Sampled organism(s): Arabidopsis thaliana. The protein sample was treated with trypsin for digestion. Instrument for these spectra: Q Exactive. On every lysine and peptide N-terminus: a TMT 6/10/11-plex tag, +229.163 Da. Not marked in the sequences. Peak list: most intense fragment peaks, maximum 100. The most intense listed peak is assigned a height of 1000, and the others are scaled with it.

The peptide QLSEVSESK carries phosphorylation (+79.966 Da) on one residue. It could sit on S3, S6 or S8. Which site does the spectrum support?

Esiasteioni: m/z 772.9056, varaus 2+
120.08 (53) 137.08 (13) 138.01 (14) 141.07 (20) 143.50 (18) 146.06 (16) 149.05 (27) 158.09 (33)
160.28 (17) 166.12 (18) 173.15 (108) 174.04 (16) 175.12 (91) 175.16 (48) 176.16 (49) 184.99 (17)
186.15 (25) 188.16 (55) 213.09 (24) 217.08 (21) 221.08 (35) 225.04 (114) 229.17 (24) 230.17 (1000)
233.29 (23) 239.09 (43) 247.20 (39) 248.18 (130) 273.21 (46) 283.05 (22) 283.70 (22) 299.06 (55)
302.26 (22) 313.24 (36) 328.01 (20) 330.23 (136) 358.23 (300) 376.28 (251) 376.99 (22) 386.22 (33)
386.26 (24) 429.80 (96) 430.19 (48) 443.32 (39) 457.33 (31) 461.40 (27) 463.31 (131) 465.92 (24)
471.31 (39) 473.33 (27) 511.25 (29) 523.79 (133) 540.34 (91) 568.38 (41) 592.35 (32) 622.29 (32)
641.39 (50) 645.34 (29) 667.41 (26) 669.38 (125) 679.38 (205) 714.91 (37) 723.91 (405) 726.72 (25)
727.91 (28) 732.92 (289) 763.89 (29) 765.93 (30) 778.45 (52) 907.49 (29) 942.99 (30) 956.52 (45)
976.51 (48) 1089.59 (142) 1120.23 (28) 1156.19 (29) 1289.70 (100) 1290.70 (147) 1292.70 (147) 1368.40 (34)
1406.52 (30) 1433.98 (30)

The residue carrying it is S3: QLS[Phospho]EVSESK. On the basis of y4 at 679.38, y5 at 778.45 and y6 at 907.49, the site that fits is S3, not S6. Modification at S3 explains y2 at 463.31, y4 at 679.38 and y5 at 778.45; modification at S8 does not.

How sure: confident
Peak identities:
- cleaved tag, 230.17
- p-H3PO4^2, 723.91
- b1, 358.23
- y1, 376.28
- y4, 679.38
- y8-H3PO4, 1089.59
- a1, 330.23
- y2, 463.31
- b4-H3PO4, 669.38
- b3-H3PO4, 540.34
- y5, 778.45
- y7-H3PO4, 976.51
- b2, 471.31
- a2, 443.32
- y3, 592.35
- p-H2O^2, 763.89
- y6, 907.49